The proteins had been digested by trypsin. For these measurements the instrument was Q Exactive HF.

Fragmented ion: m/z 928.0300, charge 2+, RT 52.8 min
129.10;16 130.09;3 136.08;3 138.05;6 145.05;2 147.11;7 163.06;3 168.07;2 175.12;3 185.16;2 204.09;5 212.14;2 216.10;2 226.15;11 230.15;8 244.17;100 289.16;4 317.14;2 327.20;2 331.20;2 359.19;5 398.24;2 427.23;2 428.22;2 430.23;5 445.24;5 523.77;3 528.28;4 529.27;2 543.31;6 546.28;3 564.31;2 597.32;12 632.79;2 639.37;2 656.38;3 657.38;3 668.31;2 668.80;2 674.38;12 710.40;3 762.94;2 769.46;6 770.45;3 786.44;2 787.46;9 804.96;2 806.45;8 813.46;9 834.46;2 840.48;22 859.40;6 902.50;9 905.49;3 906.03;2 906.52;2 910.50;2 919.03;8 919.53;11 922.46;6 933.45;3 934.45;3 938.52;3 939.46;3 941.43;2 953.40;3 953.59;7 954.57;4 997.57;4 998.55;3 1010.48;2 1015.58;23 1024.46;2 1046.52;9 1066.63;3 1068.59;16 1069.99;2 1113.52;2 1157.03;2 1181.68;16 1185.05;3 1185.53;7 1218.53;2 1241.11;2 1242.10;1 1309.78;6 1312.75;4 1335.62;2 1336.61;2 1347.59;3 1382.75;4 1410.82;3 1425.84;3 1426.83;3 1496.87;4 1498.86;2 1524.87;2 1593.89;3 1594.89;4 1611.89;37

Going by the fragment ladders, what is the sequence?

The precursor's neutral mass is 1854.045 Da, given m/z 928.0300 and charge 2+.

y series | from C-terminus | start H2O + H+ (19.018):
y1 147.11: +128.09 = K
y2 244.17: +97.06 = P
y3 359.19: +115.02 = D
y4 430.23: +71.04 = A
y5 543.31: +113.08 = L/I
y? 840.48: +297.17 = an unread stretch
y? 1068.59: +228.11 = possibly D + L/I, or E + V, or M + P (order not shown)
y? 1181.68: +113.09 = L/I
y? 1309.78: +128.10 = K
y? 1410.82: +101.04 = T
y? 1524.87: +114.05 = N
MH+ - last y ion: 330.18 = an unread stretch

We read the b series from the N-terminus, starting from a proton (1.007):
b2 230.15: +229.14 = possibly K + T (order not shown)
b3 331.20: +101.05 = T
b4 445.24: +114.04 = N
b5 546.28: +101.04 = T
b6 674.38: +128.10 = K
b7 787.46: +113.08 = L/I
b8 902.50: +115.04 = D
b9 1015.58: +113.08 = L/I
b? 1312.75: +297.17 = an unread stretch
b? 1425.84: +113.09 = L/I
b? 1496.87: +71.03 = A
b? 1611.89: +115.02 = D
From the last b ion up to MH+ less water: 225.15 = possibly K + P (order not shown)

Sequence with mass gaps: <229.14>TNTKLDL<297.17>LADPK. Any L could be I.

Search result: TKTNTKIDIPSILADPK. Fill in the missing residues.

- TK: calculated 229.143, observed 229.14
- PSI: calculated 297.169, observed 297.17
Total: 1854.046 Da calculated, 1854.045 Da from the precursor.

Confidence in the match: 99%
Annotation:
| m/z | ion |
|---|---|
| 147.11 | y1 |
| 244.17 | y2 |
| 359.19 | y3 |
| 430.23 | y4 |
| 543.31 | y5 |
| 840.48 | y8 |
| 1068.59 | y10 |
| 1181.68 | y11 |
| 1309.78 | y12 |
| 1410.82 | y13 |
| 1524.87 | y14 |
| 762.94 | y14^2 |
| 813.46 | y15^2 |
| 230.15 | b2 |
| 331.20 | b3 |
| 445.24 | b4 |
| 546.28 | b5 |
| 674.38 | b6 |
| 787.46 | b7 |
| 902.50 | b8 |
| 1015.58 | b9 |
| 1312.75 | b12 |
| 1425.84 | b13 |
| 1496.87 | b14 |
| 1611.89 | b15 |
| 806.45 | b15^2 |
| 129.10 | y1-18 |
| 130.09 | y1-17 |
| 226.15 | y2-18 |
| 639.37 | y6-17 |
| 212.14 | b2-18 |
| 427.23 | b4-18 |
| 428.22 | b4-17 |
| 528.28 | b5-18 |
| 769.46 | b7-18 |
| 997.57 | b9-18 |
| 998.55 | b9-17 |
| 1593.89 | b15-18 |
| 919.03 | precursor-18^2 |
| 216.10 | internal TN |
| 317.14 | internal TNT |
| 597.32 | internal PSILAD |
| 919.53 | precursor-18^2 iso1 |
| 1426.83 | b13 iso1 |
| 1594.89 | b15-18 iso1 |